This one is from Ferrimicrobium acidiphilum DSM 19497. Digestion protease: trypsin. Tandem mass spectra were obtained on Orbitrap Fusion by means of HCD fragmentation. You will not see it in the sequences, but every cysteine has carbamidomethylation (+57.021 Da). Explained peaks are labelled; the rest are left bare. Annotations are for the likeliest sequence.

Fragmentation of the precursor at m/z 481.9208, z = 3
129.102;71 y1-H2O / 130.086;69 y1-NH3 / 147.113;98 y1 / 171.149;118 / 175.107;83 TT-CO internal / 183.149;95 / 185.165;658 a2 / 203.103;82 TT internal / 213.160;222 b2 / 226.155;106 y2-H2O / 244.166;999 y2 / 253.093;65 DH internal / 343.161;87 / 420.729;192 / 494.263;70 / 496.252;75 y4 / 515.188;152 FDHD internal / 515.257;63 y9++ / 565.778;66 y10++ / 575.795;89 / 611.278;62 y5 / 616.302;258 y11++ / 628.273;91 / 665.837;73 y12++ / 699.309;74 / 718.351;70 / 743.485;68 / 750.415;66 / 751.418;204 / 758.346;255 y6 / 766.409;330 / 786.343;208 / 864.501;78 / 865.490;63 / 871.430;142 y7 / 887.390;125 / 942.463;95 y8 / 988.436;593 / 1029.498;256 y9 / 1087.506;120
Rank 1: IVTTSAIFDHDPK, probability 99%
PTMs: none
Elemental formula: C65H102N16O21
Theoretical neutral mass: 1442.7405 Da
Explained intensity: 59%
Cleavages seen: 11 of 12
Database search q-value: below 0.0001